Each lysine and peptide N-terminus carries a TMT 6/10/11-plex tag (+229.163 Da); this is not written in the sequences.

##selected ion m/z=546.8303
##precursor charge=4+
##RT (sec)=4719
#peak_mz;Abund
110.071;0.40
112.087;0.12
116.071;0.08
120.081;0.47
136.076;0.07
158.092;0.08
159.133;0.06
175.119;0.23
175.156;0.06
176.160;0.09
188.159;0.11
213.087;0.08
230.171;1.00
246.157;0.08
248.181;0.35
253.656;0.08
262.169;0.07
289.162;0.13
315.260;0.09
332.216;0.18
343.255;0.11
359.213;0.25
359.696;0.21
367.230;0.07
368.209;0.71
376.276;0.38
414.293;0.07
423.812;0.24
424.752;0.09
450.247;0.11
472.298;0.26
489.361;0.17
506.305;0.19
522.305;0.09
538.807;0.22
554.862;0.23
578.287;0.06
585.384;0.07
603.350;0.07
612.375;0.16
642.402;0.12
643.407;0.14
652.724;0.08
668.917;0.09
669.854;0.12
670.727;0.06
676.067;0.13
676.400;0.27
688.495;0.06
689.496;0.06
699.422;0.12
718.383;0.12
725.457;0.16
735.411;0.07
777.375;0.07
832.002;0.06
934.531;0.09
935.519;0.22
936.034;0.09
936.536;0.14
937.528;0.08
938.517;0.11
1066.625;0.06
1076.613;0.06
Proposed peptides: {"HRPDLIDFDKLK": "90%"}
Mods: only the fixed ones | Formula: C92[13C]12H169N22[15N]3O25 | Theoretical neutral mass: 2183.3035 Da | Backbone bonds with an ion: 9 of 11 | Precursor neutral mass: 2183.292 Da
What each peak is:
110.071: Imm-H
112.087: Imm-R-NH3
120.081: Imm-F
213.087: internal PD
230.171: whole tag
253.656: b2-NH3++
262.169: b2++
359.696: b4-NH3++
367.230: b1+
368.209: b4++
376.276: y1+
423.812: y3++
424.752: b5++
489.361: y2+
506.305: b2-NH3+
538.807: b7++
554.862: y5++
612.375: y6++
668.917: y7++
669.854: b9++
718.383: b4-NH3+
725.457: y8++
735.411: b4+
1076.613: b7+

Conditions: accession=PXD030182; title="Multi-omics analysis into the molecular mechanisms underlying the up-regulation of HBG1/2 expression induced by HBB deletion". The sample is from Homo sapiens. Recorded for this sample: strain: HUDEP2; material: cells; mixed conditions: wild type and HBB knockout. Digested with trypsin. The measurements used LTQ Orbitrap as the mass spectrometer and HCD for fragmentation.